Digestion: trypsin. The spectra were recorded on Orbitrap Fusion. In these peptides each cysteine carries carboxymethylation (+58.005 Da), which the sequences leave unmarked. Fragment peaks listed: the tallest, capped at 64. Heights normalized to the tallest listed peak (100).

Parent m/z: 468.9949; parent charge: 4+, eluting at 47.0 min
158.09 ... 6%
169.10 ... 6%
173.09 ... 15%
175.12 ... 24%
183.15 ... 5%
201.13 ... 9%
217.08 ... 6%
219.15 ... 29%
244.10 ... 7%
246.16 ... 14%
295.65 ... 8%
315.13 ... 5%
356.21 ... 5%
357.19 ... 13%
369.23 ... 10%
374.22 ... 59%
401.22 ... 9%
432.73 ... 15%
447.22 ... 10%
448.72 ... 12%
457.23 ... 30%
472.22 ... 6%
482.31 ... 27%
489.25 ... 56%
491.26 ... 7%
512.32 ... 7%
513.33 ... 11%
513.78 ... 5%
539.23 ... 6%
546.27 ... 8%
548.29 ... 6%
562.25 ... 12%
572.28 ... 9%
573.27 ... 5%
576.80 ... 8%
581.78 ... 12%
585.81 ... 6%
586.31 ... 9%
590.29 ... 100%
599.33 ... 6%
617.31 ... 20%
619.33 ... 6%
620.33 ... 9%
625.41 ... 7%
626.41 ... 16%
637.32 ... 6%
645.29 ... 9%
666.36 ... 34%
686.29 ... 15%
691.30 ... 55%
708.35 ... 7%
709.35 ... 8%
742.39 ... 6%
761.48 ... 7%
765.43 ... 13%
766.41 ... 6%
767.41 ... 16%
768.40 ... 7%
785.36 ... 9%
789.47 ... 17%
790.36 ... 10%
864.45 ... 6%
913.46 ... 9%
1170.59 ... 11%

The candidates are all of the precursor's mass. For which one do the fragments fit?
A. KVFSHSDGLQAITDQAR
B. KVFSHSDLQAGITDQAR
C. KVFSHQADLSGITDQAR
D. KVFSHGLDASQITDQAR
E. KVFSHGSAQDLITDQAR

Select C (KVFSHQADLSGITDQAR). Matched b and y ions stand at 9 for A, 9 for B, 12 for C, 9 for D and 9 for E.

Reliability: confident, 99%
Peak identities: y1-NH3+ at 158.09; y1+ at 175.12; internal LS at 201.13; internal TD at 217.08; internal DQ at 244.10; y2+ at 246.16; y5++ at 295.65; internal QAD at 315.13; y3-H2O+ at 356.21; y3-NH3+ at 357.19; y3+ at 374.22; b8-NH3++ at 448.72; b8++ at 457.23; y4-NH3+ at 472.22; y4+ at 489.25; b9++ at 513.78; b10-H2O++ at 548.29; y5-H2O+ at 572.28; y5-NH3+ at 573.27; b11-H2O++ at 576.80; b11++ at 585.81; y5+ at 590.29; b5+ at 599.33; y7-H2O+ at 742.39; b8+ at 913.46; b11+ at 1170.59